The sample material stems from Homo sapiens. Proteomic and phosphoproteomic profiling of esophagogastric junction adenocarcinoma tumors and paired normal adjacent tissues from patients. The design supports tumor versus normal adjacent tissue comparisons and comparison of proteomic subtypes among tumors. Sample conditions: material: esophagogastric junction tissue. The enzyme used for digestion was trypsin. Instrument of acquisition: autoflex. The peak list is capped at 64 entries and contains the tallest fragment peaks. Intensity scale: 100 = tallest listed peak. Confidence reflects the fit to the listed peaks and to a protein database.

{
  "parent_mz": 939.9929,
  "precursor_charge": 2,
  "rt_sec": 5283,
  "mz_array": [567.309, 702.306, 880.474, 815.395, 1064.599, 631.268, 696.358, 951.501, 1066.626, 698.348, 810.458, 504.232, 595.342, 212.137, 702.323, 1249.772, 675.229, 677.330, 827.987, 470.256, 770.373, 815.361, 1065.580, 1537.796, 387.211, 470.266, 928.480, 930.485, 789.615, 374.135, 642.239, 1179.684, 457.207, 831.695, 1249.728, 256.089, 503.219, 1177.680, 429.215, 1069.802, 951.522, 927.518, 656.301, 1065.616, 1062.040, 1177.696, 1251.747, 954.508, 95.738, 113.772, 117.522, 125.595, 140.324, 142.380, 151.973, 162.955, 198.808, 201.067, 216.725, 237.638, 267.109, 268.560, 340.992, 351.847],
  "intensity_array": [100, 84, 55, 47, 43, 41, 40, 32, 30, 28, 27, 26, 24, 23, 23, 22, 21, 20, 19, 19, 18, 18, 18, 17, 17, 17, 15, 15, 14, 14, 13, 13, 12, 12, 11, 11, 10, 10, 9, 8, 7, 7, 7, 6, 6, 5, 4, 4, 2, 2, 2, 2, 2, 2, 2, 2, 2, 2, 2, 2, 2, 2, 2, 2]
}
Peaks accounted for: 470.266: y4, 567.309: y5, 696.358: y6, 880.474: y8, 951.522: y9, 1064.599: y10, 1177.680: y11, 631.268: b5, 702.306: b6, 815.395: b7, 928.480: b8, 212.137: a2
Rank 1: [+26.0157]-NVFDEAILAALEPPEPK - fairly confident
Modified residues: an acetaldehyde adduct on the N-terminus | Theoretical neutral mass: 1877.9775 Da | Precursor error: -3.3 ppm | Source protein: Cell division control protein 42 homolog (CDC42, P60953) | Species: Homo sapiens | Precursor neutral mass: 1877.971 Da | Order taken from the database: N1-E5, A10-L11, P14-K17